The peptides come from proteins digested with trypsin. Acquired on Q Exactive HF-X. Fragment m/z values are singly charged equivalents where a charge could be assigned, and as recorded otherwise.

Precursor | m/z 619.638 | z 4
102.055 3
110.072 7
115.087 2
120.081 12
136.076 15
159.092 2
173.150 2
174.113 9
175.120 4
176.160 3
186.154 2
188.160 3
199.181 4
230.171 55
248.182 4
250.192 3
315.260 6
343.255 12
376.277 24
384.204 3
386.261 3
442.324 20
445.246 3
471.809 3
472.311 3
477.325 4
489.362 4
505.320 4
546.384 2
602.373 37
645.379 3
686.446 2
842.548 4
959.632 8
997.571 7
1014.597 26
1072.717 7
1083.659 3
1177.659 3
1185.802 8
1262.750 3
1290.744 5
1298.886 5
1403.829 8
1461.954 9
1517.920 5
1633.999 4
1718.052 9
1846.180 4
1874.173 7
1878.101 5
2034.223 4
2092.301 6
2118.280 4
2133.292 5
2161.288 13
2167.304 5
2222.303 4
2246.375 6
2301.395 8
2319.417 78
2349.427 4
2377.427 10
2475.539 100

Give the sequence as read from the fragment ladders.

A precursor at m/z 619.638 with charge 4+ means a neutral mass of 2474.523 Da.

Here is the y series, read from the C-terminus and starting from water plus a proton (19.018):
y1 376.277: +357.259 = K(+229.16)
y2 505.320: +129.043 = E
y3 602.373: +97.053 = P
y4 959.632: +357.259 = K(+229.16)
y5 1072.717: +113.085 = L/I
y6 1185.802: +113.085 = L/I
y7 1298.886: +113.084 = L/I
y8 1461.954: +163.068 = Y
y10 1633.999: +172.045 = a gap that fits D + G (order open)
y ion 2034.223: +400.224 = an unread stretch
y ion 2133.292: +99.069 = V
What remains between the final y ion and the whole peptide (MH+)? 342.24 = L/I with the terminal +229.16

From a start of one proton (1.007), the b ions read from the N-terminal end:
b1 343.255: +342.248 = L/I with the terminal +229.16
b2 442.324: +99.069 = V
b4 686.446: +244.122 = a gap that fits F + P, or L/I + M (order open)
b5 842.548: +156.102 = R
b7 1014.597: +172.049 = a gap that fits D + G (order open)
b8 1177.659: +163.062 = Y
b9 1290.744: +113.085 = L/I
b10 1403.829: +113.085 = L/I
b12 1874.173: +470.344 = a gap that fits K(+229.16) + L/I (order open)
Final b -> MH+ less water: 583.35 = an unread stretch

Partial sequence: (tmt)-LV[244.122]R[172.049]YLLLK(tmt)PEK(tmt). Read L as L or I.

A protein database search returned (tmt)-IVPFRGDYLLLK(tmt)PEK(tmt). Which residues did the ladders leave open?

Gap 244.122 -> PF (244.121)
Gap 172.049 -> GD (172.048)
Peptide mass: 2474.523 Da (calculated).

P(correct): 99%
Ion assignments: 102.055 is immonium E, 120.081 is immonium F, 136.076 is immonium Y, 230.171 is intact tag, 315.260 is a1+, 343.255 is b1+, 376.277 is y1+, 442.324 is b2+, 471.809 is y4-NH3++, 472.311 is y4-NH3++ iso1, 505.320 is y2+, 602.373 is y3+, 686.446 is b4+, 842.548 is b5+, 959.632 is y4+, 997.571 is b7-NH3+, 1014.597 is b7+, 1072.717 is y5+, 1177.659 is b8+, 1185.802 is y6+, 1262.750 is a9+, 1290.744 is b9+, 1298.886 is y7+, 1403.829 is b10+, 1461.954 is y8+, 1633.999 is y10+, 1846.180 is a12+, 1874.173 is b12+, 2034.223 is y13+, 2133.292 is y14+, 2475.539 is parent+